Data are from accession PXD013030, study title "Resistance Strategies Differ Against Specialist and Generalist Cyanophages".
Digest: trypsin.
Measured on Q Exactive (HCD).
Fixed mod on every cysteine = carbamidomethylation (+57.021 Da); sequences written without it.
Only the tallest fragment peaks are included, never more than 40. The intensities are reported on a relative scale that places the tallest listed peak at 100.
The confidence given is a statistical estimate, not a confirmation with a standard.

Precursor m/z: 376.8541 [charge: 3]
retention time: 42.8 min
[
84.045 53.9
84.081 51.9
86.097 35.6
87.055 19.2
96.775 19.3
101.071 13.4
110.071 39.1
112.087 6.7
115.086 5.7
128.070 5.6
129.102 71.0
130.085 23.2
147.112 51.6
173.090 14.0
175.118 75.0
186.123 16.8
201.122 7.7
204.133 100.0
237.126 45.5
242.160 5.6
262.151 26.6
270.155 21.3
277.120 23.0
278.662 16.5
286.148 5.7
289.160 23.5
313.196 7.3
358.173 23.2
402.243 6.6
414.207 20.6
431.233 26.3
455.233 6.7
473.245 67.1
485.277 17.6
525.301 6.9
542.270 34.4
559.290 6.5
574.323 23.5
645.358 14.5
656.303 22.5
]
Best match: REQQNPSGGR
P(correct): 0.99
Mods: none
Elemental formula: C43H73N19O17
Precursor error: -2.4 ppm
Share of listed intensity explained: 39%
Backbone bonds with an ion: 6 of 9
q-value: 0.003
Precursor neutral mass: 1127.540 Da
Peptide ends: one end was not made by the enzyme
Order not shown by the fragments: R1-E2, P6-S7
Matched peaks: 84.045 is imm. E-H2O, 87.055 is imm. N, 101.071 is imm. Q, 112.087 is imm. R-NH3, 175.118 is y1, 237.126 is y5(2+), 286.148 is b2, 289.160 is y3, 358.173 is y7(2+), 414.207 is b3, 455.233 is y5-H2O, 473.245 is y5, 542.270 is b4, 656.303 is b5